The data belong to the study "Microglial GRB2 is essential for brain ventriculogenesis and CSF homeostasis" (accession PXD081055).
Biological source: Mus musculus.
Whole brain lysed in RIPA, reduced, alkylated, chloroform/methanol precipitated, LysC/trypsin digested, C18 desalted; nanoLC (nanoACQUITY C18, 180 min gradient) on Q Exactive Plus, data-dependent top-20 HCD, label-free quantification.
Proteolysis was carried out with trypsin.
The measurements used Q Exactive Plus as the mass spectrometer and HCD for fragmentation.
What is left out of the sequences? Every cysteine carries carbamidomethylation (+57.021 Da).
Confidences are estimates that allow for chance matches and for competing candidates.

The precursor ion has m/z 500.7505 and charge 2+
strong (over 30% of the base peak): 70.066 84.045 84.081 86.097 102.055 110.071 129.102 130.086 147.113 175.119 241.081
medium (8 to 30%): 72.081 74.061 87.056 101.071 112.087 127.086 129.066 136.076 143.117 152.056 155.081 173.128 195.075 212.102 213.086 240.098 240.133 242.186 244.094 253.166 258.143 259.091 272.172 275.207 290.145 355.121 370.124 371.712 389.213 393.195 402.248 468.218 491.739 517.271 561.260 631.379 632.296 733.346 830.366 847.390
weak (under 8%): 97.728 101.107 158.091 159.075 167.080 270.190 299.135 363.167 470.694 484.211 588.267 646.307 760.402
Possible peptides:
- [Gln->pyro-Glu]-QEEENIKK (strong, 95%)
Formula: C42H69N11O17; Precursor mass error: -0.8 ppm; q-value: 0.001; Source protein: Neurobeachin (Nbea, Q9EPN1); Measured neutral mass: 999.486 Da; Residues the ladder does not order: Q1-E2, E4-I6
Peak labels: imm. K-NH3 (84.081); y1-H2O (129.102); y1 (147.113); imm. L/I (86.097); a1 (84.045); imm. E (102.055); y1-NH3 (130.086); b2 (241.081); y2 (275.207); imm. Q (101.071); imm. N (87.056); a2 (213.086); y5 (631.379); b3 (370.124); imm. K (101.107)
Further peaks fit a co-eluting peptide: GPNSEDLNR [z=2] - b2 (155.081); y1 (175.119); y3 (402.248); y4 (517.271); y6 (733.346); y7 (847.390)